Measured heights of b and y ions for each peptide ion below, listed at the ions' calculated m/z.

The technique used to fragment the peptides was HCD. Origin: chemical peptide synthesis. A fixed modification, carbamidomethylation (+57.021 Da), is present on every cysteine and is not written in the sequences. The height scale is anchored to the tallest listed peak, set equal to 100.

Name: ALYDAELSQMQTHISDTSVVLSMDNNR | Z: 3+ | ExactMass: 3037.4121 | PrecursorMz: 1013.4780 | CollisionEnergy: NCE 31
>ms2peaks
175.119,7 = y1;185.128,52 = b2;
289.162,5 = y2;348.192,3 = b3;
403.205,44 = y3;463.219,20 = b4;
474.732,5 = y8^2;518.232,20 = y4;
534.256,12 = b5;649.272,44 = y5;
663.298,22 = b6;736.304,100 = y6;
776.383,12 = b7;844.407,9 = y15^2;
844.901,11 = b15^2;849.388,85 = y7;
863.415,8 = b8;948.457,80 = y8;
952.938,5 = b17^2;991.473,7 = b9;
1047.525,12 = y9;1088.510,5 = y19^2;
1122.514,3 = b10;1132.026,22 = y20^2;
1134.557,19 = y10;1188.568,25 = y21^2;
1195.581,1 = b22^2;1235.605,18 = y11;
1250.572,1 = b11;1253.089,19 = y22^2;
1288.608,11 = y23^2;1346.121,18 = y24^2;
1350.632,5 = y12;1351.620,7 = b12;
1375.636,2 = b25^2;1427.653,20 = y25^2;
1437.664,31 = y13;1550.748,3 = y14;
1601.763,2 = b14;1687.807,6 = y15;
1688.795,5 = b15

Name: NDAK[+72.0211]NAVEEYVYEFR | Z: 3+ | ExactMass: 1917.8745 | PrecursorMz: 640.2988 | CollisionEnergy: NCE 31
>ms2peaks
175.119,17 = y1;230.077,7 = b2;
301.114,8 = b3;307.650,1 = y4^2;
308.140,6 = b5^2;322.187,42 = y2;
343.659,10 = b6^2;357.184,3 = y5^2;
393.193,7 = b7^2;438.716,1 = y6^2;
451.230,24 = y3;457.714,2 = b8^2;
501.230,12 = b4;522.236,1 = b9^2;
614.293,100 = y4;617.293,1 = y9^2;
653.302,2 = b11^2;686.310,46 = b6;
713.362,51 = y5;785.379,7 = b7;
876.425,31 = y6;914.421,7 = b8;
1005.468,20 = y7;1043.464,9 = b9;
1134.510,33 = y8;1206.527,1 = b10;
1233.579,1 = y9;1305.596,1 = b11

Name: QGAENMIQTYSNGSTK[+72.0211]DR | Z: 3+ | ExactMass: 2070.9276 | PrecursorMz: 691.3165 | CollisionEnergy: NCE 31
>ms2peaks
175.119,97 = y1;257.124,20 = b3;
290.146,17 = y2;368.185,1 = y6^2;
386.167,3 = b4;490.262,13 = y3;
500.210,23 = b5;591.310,40 = y4;
600.778,3 = y10^2;631.250,40 = b6;
678.342,25 = y5;721.350,2 = y12^2;
735.363,76 = y6;744.334,15 = b7;
843.891,2 = y14^2;849.406,31 = y7;
872.393,14 = b8;891.902,3 = b16^2;
936.438,100 = y8;1099.501,17 = y9;
1136.504,7 = b10;1200.549,29 = y10;
1328.608,10 = y11

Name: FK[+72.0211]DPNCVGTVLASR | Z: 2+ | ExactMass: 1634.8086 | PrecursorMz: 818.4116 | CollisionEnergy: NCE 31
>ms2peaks
175.119,48 = y1;262.151,19 = y2;
333.188,36 = y3;348.192,69 = b2;
446.272,27 = y4;463.219,100 = b3;
538.779,1 = y10^2;545.341,15 = y5;
646.388,11 = y6;674.314,2 = b5;
687.840,1 = b12^2;703.410,75 = y7;
744.877,1 = y13^2;802.478,25 = y8;
933.413,1 = b7;990.435,9 = b8;
1173.604,1 = y11;1288.631,1 = y12;
1303.635,1 = b11

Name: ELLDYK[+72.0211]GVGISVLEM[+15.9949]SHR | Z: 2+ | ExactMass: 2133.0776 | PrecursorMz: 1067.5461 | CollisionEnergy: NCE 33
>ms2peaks
175.119,100 = y1;243.134,45 = b2;
312.178,12 = y2;546.245,11 = y4;
634.308,11 = b5;675.288,18 = y5;
974.472,22 = y8;1144.578,41 = y10;
1243.646,15 = y11;1300.668,29 = y12

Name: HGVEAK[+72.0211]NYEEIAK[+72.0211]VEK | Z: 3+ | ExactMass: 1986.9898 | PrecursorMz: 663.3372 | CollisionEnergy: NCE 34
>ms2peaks
147.113,100 = y1;212.103,17 = b4^2;
494.236,20 = b5;575.340,25 = y4;
646.377,31 = y5;694.352,35 = b6;
759.461,17 = y6;808.395,53 = b7;
888.504,28 = y7;1017.546,30 = y8;
1229.543,17 = b10